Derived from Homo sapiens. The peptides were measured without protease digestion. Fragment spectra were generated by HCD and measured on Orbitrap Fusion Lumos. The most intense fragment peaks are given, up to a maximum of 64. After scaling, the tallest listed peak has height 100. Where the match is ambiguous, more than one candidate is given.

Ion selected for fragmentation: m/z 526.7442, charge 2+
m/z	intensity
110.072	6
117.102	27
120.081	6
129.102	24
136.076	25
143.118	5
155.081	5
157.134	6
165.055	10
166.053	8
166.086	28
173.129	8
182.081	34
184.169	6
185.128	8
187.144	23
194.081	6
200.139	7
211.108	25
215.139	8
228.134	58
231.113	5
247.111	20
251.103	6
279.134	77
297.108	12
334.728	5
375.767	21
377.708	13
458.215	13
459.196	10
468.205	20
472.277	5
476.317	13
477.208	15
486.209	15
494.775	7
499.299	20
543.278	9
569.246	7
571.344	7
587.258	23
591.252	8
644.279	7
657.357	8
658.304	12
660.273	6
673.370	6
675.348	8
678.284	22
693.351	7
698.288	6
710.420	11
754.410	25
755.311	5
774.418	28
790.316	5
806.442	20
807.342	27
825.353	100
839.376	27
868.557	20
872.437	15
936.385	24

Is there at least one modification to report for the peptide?
No modification to report.

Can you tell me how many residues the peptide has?
9 residues long.

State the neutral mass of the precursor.
Subtract 1.00728 from the m/z and multiply the result by 2: 1051.474 Da.

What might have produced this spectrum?
VQFSNHTGY (very strong)

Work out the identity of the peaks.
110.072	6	imm(H)
117.102	27	?
120.081	6	imm(F)
129.102	24	?
136.076	25	imm(Y)
143.118	5	?
155.081	5	?
157.134	6	?
165.055	10	?
166.053	8	?
166.086	28	?
173.129	8	?
182.081	34	y1
184.169	6	?
185.128	8	?
187.144	23	?
194.081	6	?
200.139	7	a2
211.108	25	b2-NH3
215.139	8	?
228.134	58	b2
231.113	5	?
247.111	20	?
251.103	6	?
279.134	77	?
297.108	12	?
334.728	5	?
375.767	21	?
377.708	13	?
458.215	13	?
459.196	10	y4-H2O
468.205	20	y8-H2O++
472.277	5	?
476.317	13	?
477.208	15	y4
486.209	15	FSNH internal
494.775	7	?
499.299	20	?
543.278	9	?
569.246	7	?
571.344	7	?
587.258	23	?
591.252	8	y5
644.279	7	?
657.357	8	?
658.304	12	?
660.273	6	y6-H2O
673.370	6	?
675.348	8	?
678.284	22	y6
693.351	7	?
698.288	6	?
710.420	11	?
754.410	25	?
755.311	5	?
774.418	28	?
790.316	5	?
806.442	20	?
807.342	27	y7-H2O
825.353	100	y7
839.376	27	?
868.557	20	?
872.437	15	?
936.385	24	y8-NH3
Probably co-isolated: TLKEVGEDY, charge 2, m/z 527.26; its peaks: 215.139 -> b2, 297.108 -> y2, 472.277 -> b4, 571.344 -> b5, 839.376 -> y7, 872.437 -> b8